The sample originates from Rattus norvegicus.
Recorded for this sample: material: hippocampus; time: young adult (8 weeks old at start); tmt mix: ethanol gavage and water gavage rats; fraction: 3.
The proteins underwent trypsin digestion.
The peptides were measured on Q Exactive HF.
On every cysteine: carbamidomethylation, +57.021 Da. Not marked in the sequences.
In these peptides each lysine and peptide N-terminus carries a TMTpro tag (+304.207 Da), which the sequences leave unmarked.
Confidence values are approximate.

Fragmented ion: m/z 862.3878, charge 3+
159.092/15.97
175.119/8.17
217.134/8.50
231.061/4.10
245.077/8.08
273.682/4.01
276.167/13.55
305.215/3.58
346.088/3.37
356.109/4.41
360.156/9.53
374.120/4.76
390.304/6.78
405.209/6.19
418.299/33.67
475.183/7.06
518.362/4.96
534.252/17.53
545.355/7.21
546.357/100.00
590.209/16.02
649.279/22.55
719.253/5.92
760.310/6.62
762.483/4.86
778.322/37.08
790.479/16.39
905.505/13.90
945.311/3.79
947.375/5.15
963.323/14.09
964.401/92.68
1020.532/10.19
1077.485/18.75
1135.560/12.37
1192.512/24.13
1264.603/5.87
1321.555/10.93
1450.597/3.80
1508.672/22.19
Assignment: IQPFDDDEEDIWEDEETR, very strong, 99%
Theoretical neutral mass: 2584.1414 Da
Error: +0.1 ppm
Backbone bonds with an ion: 16 of 17
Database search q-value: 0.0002
From protein: Protein phosphatase 6, regulatory subunit 2 (Ppp6r2, A0A0G2JV49)
Protein's organism: Rattus norvegicus
Stretches of unproven order: P3-F4
Explained peaks: 159.092 [immonium W] | 175.119 [y_1] | 231.061 [int DD] | 245.077 [int DE] | 276.167 [y_2] | 305.215 [whole tag] | 346.088 [int DDD] | 356.109 [int DEE-H2O] | 360.156 [int PFD] | 374.120 [int DEE] | 390.304 [a_1] | 405.209 [y_3] | 418.299 [b_1] | 475.183 [int PFDD] | 518.362 [a_2] | 534.252 [y_4] | 546.357 [b_2] | 590.209 [int PFDDD] | 649.279 [y_5] | 719.253 [int PFDDDE] | 760.310 [y_6-H2O] | 762.483 [a_4] | 778.322 [y_6] | 790.479 [b_4] | 905.505 [b_5] | 947.375 [y_7-NH3] | 964.401 [y_7] | 1020.532 [b_6] | 1077.485 [y_8] | 1135.560 [b_7] | 1192.512 [y_9] | 1264.603 [b_8] | 1321.555 [y_10] | 1450.597 [y_11] | 1508.672 [b_10]